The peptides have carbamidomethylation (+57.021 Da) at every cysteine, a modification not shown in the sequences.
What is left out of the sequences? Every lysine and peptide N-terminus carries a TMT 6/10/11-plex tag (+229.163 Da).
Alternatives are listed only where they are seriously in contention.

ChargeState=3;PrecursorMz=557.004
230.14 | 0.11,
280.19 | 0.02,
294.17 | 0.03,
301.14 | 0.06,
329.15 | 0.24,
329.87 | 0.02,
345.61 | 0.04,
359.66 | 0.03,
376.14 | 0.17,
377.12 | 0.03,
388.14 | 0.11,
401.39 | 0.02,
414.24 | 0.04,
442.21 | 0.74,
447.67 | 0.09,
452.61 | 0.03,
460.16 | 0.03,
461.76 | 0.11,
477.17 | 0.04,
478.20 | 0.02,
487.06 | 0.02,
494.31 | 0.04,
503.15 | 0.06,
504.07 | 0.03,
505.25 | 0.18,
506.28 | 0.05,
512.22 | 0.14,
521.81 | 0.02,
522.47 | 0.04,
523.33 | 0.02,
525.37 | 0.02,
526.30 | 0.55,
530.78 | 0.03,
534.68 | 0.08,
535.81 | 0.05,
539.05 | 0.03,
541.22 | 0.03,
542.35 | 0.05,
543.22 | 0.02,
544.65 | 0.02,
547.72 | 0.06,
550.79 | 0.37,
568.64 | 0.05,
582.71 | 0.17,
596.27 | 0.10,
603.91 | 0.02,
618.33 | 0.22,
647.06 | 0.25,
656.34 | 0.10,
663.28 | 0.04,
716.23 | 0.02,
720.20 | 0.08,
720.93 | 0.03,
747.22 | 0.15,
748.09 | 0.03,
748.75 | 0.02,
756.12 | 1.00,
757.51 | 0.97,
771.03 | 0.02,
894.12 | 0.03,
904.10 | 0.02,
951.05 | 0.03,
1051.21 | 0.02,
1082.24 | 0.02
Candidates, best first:
* KMGFEIEK: 99%
Elemental formula: C68[13C]12H132N13[15N]3O19S
Monoisotopic mass: 1667.9889 Da
Share of listed intensity explained: 48%
Backbone bonds with an ion: 7 of 7
Organism: Mus musculus
Precursor neutral mass: 1667.990 Da
Fragment assignments:
230.14 | 0.11 "?",
280.19 | 0.02 "?",
294.17 | 0.03 "b1^2+",
301.14 | 0.06 "?",
329.15 | 0.24 "?",
329.87 | 0.02 "?",
345.61 | 0.04 "?",
359.66 | 0.03 "b2^2+",
376.14 | 0.17 "y1",
377.12 | 0.03 "y1 M+1",
388.14 | 0.11 "b3^2+",
401.39 | 0.02 "?",
414.24 | 0.04 "?",
442.21 | 0.74 "?",
447.67 | 0.09 "y5^2+",
452.61 | 0.03 "?",
460.16 | 0.03 "?",
461.76 | 0.11 "b4^2+",
477.17 | 0.04 "?",
478.20 | 0.02 "?",
487.06 | 0.02 "?",
494.31 | 0.04 "?",
503.15 | 0.06 "?",
504.07 | 0.03 "?",
505.25 | 0.18 "y2",
506.28 | 0.05 "y2 M+1",
512.22 | 0.14 "?",
521.81 | 0.02 "?",
522.47 | 0.04 "?",
523.33 | 0.02 "?",
525.37 | 0.02 "?",
526.30 | 0.55 "b5^2+",
530.78 | 0.03 "?",
534.68 | 0.08 "?",
535.81 | 0.05 "?",
539.05 | 0.03 "?",
541.22 | 0.03 "?",
542.35 | 0.05 "?",
543.22 | 0.02 "?",
544.65 | 0.02 "?",
547.72 | 0.06 "?",
550.79 | 0.37 "prec-H2O^3+",
568.64 | 0.05 "?",
582.71 | 0.17 "b6^2+",
596.27 | 0.10 "?",
603.91 | 0.02 "?",
618.33 | 0.22 "y3",
647.06 | 0.25 "b7^2+",
656.34 | 0.10 "?",
663.28 | 0.04 "?",
716.23 | 0.02 "?",
720.20 | 0.08 "?",
720.93 | 0.03 "?",
747.22 | 0.15 "y4",
748.09 | 0.03 "y4 M+1",
748.75 | 0.02 "?",
756.12 | 1.00 "?",
757.51 | 0.97 "b3-H2O",
771.03 | 0.02 "?",
894.12 | 0.03 "?",
904.10 | 0.02 "?",
951.05 | 0.03 "?",
1051.21 | 0.02 "?",
1082.24 | 0.02 "?"

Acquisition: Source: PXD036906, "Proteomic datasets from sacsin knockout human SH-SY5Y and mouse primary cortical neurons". Sample species: Mus musculus. Peptides were generated by digestion with trypsin. The experiment used CID for fragmentation. Fragment tolerance: 0.5 m/z.